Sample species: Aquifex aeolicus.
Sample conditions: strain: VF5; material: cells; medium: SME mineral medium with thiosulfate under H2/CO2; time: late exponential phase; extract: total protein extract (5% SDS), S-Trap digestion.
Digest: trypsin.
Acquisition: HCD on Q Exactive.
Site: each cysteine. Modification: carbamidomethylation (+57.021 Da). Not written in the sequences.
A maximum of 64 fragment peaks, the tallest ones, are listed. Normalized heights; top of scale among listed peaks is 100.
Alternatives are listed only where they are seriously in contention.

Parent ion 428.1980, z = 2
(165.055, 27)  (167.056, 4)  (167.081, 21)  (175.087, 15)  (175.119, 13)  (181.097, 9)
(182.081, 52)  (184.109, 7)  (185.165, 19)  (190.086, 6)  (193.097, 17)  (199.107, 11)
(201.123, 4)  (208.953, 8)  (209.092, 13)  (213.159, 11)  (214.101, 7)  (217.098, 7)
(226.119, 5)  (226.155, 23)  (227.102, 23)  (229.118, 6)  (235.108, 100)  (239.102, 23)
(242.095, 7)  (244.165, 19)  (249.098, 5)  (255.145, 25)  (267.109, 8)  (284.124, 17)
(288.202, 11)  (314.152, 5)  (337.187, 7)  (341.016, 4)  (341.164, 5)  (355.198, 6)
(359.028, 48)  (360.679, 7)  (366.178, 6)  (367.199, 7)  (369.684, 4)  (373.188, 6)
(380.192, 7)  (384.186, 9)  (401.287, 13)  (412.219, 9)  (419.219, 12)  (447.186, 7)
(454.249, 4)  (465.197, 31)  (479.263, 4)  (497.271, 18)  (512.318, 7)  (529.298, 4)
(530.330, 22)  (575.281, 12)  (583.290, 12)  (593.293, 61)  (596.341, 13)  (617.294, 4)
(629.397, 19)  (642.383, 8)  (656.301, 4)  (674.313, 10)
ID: DFKPEGY
Estimated confidence: high, 90%
Mods: none | Precursor error: +0.5 ppm | Backbone bonds with an ion: 4 of 6 | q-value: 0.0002 | Source protein: Rieske-I iron sulfur protein (petA, O66460) | Residues: 75-81 | Species: Aquifex aeolicus | Neutral mass: 854.381 Da | Termini: one end was not made by the enzyme | Order taken from the database: D1-F2, P4-E5
Assigned peaks: 182.081 (y1), 235.108 (a2), 239.102 (y2), 284.124 (int. PEG), 337.187 (int. KPE-H2O), 355.198 (int. KPE), 373.188 (b3-H2O), 412.219 (int. KPEG), 447.186 (y4-H2O), 465.197 (y4), 575.281 (y5-H2O), 593.293 (y5), 617.294 (b5), 656.301 (b6-H2O), 674.313 (b6)